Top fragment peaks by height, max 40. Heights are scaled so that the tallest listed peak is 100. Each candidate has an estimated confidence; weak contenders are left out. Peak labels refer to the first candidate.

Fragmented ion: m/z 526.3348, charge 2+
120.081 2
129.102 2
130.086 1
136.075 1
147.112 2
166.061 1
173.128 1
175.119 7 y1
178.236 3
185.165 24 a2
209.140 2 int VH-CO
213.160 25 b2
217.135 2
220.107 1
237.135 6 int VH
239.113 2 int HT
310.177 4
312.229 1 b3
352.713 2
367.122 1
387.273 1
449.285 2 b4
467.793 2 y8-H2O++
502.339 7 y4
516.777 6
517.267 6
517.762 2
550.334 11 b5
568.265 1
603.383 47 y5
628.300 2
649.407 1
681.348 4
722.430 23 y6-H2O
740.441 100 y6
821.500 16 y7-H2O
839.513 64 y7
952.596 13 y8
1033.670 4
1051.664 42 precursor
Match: VLVHTTLIR
Posterior probability: 0.99
Alternative assignments: nothing close
Modifications: none; Elemental formula: C48H86N14O12; Error: +0.1 ppm; Intensity explained: 89%

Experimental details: Organisms in this study: Spodoptera frugiperda and Trichoplusia ni. Conditions of this sample: strain: High Five; material: cells; extract: tryptic peptides, high pH reversed-phase prefractionated; method: MaxQuant Andromeda peak list, HCD FTMS. The protease used was trypsin. Fragments with a clear isotope pattern were recalculated as singly charged ions.